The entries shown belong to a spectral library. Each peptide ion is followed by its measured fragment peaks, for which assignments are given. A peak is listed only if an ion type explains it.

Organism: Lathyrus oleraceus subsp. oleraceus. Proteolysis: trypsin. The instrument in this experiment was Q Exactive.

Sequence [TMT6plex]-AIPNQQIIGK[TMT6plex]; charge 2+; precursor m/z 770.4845
BEGIN PEAKS
> 212.103 80 = int(PN),
> 229.129 32 = int(QQ-CO),
> 230.170 584 = tag ion,
> 243.109 33 = int(NQ),
> 257.124 40 = int(QQ),
> 273.212 313 = a1,
> 301.207 1000 = b1,
> 340.161 153 = int(PNQ),
> 371.166 30 = int(NQQ),
> 376.275 120 = y1,
> 386.296 261 = a2,
> 414.291 530 = b2,
> 433.297 385 = y2,
> 468.220 188 = int(PNQQ),
> 546.381 324 = y3,
> 581.303 105 = int(PNQQI),
> 625.387 43 = b4,
> 659.468 110 = y4,
> 725.454 25 = a5,
> 753.446 46 = b5,
> 787.522 34 = y5,
> 881.504 67 = b6,
> 898.561 47 = y6-NH3,
> 994.591 49 = b7,
> 1126.676 250 = y8
END PEAKS
Certainty: 0.99

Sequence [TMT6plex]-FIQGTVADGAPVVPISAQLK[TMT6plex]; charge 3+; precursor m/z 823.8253
BEGIN PEAKS
> 120.081 140 = imm(F),
> 169.134 500 = int(PV-CO),
> 183.149 332 = int(PI-CO),
> 197.128 541 = int(PV),
> 211.144 109 = int(PI),
> 230.170 730 = tag ion,
> 244.093 105 = int(ADG),
> 287.135 46 = int(QGT),
> 296.196 77 = int(PVV),
> 298.176 96 = int(PIS),
> 349.244 91 = a1,
> 376.275 565 = y1,
> 377.238 261 = b1,
> 489.360 324 = y2,
> 490.323 316 = b2,
> 497.272 97 = int(PISAQ),
> 600.393 65 = y3-NH3,
> 617.416 193 = y3,
> 618.380 311 = b3,
> 675.402 247 = b4,
> 688.456 221 = y4,
> 748.454 87 = a5,
> 758.439 562 = b5-H2O,
> 775.486 333 = y5,
> 776.443 530 = b5,
> 847.525 65 = a6,
> 857.503 354 = b6-H2O,
> 875.518 306 = b6,
> 888.569 134 = y6,
> 946.555 182 = b7,
> 985.624 1000 = y7,
> 1061.584 260 = b8,
> 1118.605 406 = b9,
> 1161.649 85 = a10,
> 1189.640 474 = b10,
> 1280.821 51 = y10
END PEAKS
Certainty: 0.99

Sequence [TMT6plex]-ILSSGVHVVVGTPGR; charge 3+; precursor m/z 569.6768
BEGIN PEAKS
> 110.072 1000 = imm(H),
> 112.087 23 = imm(R-NH3),
> 155.082 33 = int(PG),
> 158.092 39 = y1-NH3,
> 171.149 39 = int(VV-CO),
> 175.119 78 = y1,
> 199.144 35 = int(VV),
> 209.140 119 = int(VH-CO),
> 215.114 32 = y2-NH3,
> 230.170 422 = tag ion,
> 237.135 59 = int(VH),
> 312.166 293 = y3-NH3,
> 315.259 74 = a1,
> 329.193 95 = y3,
> 343.254 158 = b1,
> 456.338 122 = b2,
> 469.252 36 = y5-H2O,
> 487.262 122 = y5,
> 543.371 100 = b3,
> 586.331 194 = y6,
> 602.409 18 = a4,
> 612.391 29 = b4-H2O,
> 630.401 117 = b4,
> 659.428 39 = a5,
> 667.391 31 = y7-H2O,
> 669.414 83 = b5-H2O,
> 685.399 380 = y7,
> 687.424 718 = b5,
> 758.497 306 = a6,
> 784.468 224 = y8,
> 786.492 626 = b6,
> 895.557 48 = a7,
> 905.545 35 = b7-H2O,
> 921.533 28 = y9,
> 923.551 255 = b7,
> 1022.627 36 = b8
END PEAKS
Certainty: 0.99

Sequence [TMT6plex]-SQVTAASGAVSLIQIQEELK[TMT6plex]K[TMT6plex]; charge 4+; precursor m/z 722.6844
BEGIN PEAKS
> 173.128 128 = int(VT-CO),
> 198.087 69 = int(ASG-H2O),
> 201.123 110 = int(VT),
> 216.098 96 = int(ASG),
> 230.170 1000 = tag ion,
> 242.150 203 = int(IQ),
> 317.202 103 = b1,
> 376.275 640 = y1,
> 423.812 100 = y3 2+,
> 445.260 402 = b2,
> 516.334 91 = a3,
> 544.328 354 = b3,
> 608.375 159 = y6-NH3 2+,
> 627.369 801 = b4-H2O,
> 645.377 665 = b4,
> 698.404 869 = b5-H2O,
> 716.413 863 = b5,
> 733.532 138 = y2,
> 787.450 803 = b6,
> 874.486 296 = b7,
> 913.490 633 = b8-H2O,
> 931.507 412 = b8,
> 975.659 209 = y4,
> 1002.542 482 = b9,
> 1104.707 387 = y5,
> 1170.633 224 = b11-H2O,
> 1215.745 75 = y6-NH3,
> 1232.764 642 = y6,
> 1345.847 737 = y7,
> 1456.884 415 = y8-NH3,
> 1473.903 329 = y8,
> 1586.989 608 = y9
END PEAKS
Certainty: 0.99